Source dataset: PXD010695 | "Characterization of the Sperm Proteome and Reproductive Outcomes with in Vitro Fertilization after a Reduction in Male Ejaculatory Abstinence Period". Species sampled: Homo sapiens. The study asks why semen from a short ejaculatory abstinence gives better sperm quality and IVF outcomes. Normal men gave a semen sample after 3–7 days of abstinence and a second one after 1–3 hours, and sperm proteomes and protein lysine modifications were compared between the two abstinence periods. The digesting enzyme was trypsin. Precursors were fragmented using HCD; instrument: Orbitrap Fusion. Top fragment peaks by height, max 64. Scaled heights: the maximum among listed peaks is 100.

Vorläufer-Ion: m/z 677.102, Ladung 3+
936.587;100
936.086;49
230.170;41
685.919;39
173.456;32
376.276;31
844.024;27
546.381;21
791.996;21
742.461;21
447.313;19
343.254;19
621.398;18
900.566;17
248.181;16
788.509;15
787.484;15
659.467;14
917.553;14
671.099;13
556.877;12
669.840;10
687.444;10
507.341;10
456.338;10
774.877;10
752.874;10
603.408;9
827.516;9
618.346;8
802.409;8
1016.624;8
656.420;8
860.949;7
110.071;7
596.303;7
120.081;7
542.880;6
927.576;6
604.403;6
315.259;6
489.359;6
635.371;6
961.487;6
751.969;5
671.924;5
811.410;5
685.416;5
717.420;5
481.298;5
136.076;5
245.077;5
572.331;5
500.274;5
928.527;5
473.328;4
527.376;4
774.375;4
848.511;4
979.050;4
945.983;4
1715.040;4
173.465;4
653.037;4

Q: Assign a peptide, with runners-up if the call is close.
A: (tmt)-LLAEK(tmt)VEEIVAK(tmt)
Posterior probability: 0.99

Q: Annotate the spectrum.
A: 230.170 -> whole tag, 315.259 -> a1, 343.254 -> b1, 376.276 -> y1, 447.313 -> y2, 456.338 -> b2, 507.341 -> b5^2, 527.376 -> b3, 546.381 -> y3, 556.877 -> b6^2, 621.398 -> b7^2, 656.420 -> b4, 659.467 -> y4, 671.099 -> p-H2O^3, 685.919 -> b8^2, 687.444 -> y8^2, 742.461 -> b9^2, 751.969 -> y9^2, 787.484 -> y10^2, 788.509 -> y5, 791.996 -> b10^2, 827.516 -> b11^2, 844.024 -> y11^2, 917.553 -> y6, 1016.624 -> y7

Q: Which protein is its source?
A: Ubiquitin conjugation factor E4 B (UBE4B, O95155), residues 1206 to 1217.